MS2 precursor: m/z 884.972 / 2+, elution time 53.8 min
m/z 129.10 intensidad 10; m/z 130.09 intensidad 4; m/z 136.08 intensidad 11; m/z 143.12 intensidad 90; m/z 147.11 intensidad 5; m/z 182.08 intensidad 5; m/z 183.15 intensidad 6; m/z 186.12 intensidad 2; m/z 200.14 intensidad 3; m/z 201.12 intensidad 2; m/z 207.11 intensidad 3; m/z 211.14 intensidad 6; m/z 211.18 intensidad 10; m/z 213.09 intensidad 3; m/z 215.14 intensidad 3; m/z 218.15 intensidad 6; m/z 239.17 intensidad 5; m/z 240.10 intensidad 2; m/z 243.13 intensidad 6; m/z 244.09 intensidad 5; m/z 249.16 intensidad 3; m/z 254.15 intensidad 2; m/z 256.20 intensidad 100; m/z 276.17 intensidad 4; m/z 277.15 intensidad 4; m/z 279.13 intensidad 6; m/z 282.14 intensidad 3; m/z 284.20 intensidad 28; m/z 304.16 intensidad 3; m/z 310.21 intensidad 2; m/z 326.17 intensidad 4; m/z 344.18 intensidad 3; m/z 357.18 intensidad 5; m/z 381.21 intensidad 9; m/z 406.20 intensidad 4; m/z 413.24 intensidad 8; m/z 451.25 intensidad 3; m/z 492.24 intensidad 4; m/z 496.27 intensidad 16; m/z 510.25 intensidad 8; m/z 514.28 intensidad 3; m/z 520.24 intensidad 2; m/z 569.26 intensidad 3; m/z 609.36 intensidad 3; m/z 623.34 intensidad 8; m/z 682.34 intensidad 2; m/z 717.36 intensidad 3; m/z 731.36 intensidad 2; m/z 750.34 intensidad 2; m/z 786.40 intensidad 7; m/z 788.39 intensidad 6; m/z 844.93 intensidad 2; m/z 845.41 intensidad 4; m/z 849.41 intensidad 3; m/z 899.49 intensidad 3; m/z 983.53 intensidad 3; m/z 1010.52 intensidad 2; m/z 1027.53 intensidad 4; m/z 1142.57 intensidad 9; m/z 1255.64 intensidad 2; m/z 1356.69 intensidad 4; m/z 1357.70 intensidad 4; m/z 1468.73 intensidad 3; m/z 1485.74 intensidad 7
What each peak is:
y1: 147.11
y2: 218.15
y3: 381.21
y4: 510.25
y5: 623.34
y6: 786.40
y7: 899.49
y8: 1027.53
y9: 1142.57
y10: 1255.64
y11: 1356.69
y12: 1485.74
b2: 284.20
b3: 413.24
b4: 514.28
b8: 983.53
y1-H2O: 129.10
y1-NH3: 130.09
y2-H2O: 200.14
y2-NH3: 201.12
y4-H2O: 492.24
y8-NH3: 1010.52
y12-NH3: 1468.73
b4-H2O: 496.27
b5-H2O: 609.36
a1: 143.12
a2: 256.20
internal TI: 215.14
internal LE: 243.13
internal DQ: 244.09
internal LY-CO: 249.16
internal LY: 277.15
internal LET-H2O: 326.17
internal LET: 344.18
internal IDQ: 357.18
internal YLE: 406.20
internal DQLY: 520.24
internal YLEY: 569.26
Imm-Y: 136.08
y11 M+1: 1357.70
Possible peptides:
- [Carbamidomethyl]-LLETIDQLYLEYAK - 70%
- anything else - 30%
Neutral mass: 1767.929 Da

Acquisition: Enzyme: trypsin. Dissociation method: HCD.